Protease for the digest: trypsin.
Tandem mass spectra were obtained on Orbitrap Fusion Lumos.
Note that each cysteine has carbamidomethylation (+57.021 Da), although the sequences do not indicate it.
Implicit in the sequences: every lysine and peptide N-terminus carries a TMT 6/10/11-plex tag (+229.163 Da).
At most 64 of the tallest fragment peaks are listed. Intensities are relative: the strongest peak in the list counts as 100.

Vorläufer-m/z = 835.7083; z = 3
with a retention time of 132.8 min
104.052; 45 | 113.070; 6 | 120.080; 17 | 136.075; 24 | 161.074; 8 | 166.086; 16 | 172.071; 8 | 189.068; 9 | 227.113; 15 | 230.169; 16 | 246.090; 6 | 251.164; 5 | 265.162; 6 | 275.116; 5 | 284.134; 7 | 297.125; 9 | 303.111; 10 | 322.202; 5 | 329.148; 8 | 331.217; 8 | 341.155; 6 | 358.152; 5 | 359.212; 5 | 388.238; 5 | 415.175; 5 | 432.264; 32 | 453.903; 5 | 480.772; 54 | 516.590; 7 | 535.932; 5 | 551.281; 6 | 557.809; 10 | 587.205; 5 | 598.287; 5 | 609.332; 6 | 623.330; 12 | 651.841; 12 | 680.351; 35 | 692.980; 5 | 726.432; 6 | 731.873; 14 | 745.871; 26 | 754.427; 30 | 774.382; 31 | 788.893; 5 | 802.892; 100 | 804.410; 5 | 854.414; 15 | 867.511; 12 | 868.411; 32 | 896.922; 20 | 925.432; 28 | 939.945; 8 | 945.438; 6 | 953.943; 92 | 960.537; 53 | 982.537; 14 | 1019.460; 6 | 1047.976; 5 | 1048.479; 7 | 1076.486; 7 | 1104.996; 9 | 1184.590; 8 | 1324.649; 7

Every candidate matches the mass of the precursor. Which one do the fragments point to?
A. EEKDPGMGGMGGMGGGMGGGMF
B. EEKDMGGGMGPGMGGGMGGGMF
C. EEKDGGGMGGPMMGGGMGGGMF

A. Match counts for b and y ions: 20 for A, 15 for B and 14 for C.

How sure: near certain, 99%
Peak assignments: 802.892 -> b12 2+, 953.943 -> b16 2+, 480.772 -> b4 2+, 960.537 -> b4, 104.052 -> imm M, 680.351 -> b9 2+, 868.411 -> b13 2+, 774.382 -> b11 2+, 925.432 -> b15 2+, 745.871 -> b10 2+, 896.922 -> b14 2+, 120.080 -> imm F, 166.086 -> y1, 230.169 -> tag ion, 623.330 -> b7 2+, 651.841 -> b8 2+, 303.111 -> int GMGG, 557.809 -> b6 2+, 297.125 -> y2, 1104.996 -> b20 2+, 189.068 -> int GM, 161.074 -> int GM-CO, 172.071 -> int GGG, 331.217 -> a1, 1048.479 -> b18 2+ isotope, 1076.486 -> b19 2+, 246.090 -> int GMG, 1019.460 -> b17 2+, 945.438 -> b16-NH3 2+, 359.212 -> b1, 1047.976 -> b18 2+